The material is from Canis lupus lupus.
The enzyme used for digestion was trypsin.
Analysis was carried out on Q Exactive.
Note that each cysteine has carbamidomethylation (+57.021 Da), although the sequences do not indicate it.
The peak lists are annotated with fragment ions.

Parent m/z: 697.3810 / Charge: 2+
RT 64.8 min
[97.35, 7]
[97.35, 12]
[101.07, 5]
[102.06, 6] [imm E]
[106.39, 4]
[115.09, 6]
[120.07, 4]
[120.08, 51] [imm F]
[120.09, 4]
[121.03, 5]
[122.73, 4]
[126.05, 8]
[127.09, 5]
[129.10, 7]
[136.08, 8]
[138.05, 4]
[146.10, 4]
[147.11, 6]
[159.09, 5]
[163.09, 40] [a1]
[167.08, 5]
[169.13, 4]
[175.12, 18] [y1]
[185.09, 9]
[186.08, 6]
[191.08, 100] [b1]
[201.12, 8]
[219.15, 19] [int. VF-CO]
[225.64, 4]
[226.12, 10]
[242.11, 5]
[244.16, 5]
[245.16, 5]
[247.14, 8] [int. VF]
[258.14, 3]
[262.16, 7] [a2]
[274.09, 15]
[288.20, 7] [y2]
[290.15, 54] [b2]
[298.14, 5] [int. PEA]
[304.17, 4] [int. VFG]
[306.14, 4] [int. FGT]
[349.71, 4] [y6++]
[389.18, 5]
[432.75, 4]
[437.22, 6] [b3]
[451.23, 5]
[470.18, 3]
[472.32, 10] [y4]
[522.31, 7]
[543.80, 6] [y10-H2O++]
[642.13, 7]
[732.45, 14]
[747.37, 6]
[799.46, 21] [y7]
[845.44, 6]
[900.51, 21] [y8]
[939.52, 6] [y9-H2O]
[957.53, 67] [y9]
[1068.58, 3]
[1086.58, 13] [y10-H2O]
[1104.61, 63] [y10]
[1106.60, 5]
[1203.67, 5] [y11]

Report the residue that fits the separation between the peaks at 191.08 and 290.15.
The match is valine (V): gap 99.07, residue mass 99.07.

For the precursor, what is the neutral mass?
Applying (m/z − 1.00728) × 2 yields 1392.747 Da.

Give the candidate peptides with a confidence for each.
(+43.01)-FVFGTTPEAILR
Confidence: 0.85

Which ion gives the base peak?
m/z 191.08 is identified as b1, representing the first residue (F), charge 1+.

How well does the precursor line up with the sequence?
Computed m/z 697.3774, giving +5.2 ppm error.

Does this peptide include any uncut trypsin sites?
Missed cleavages: none.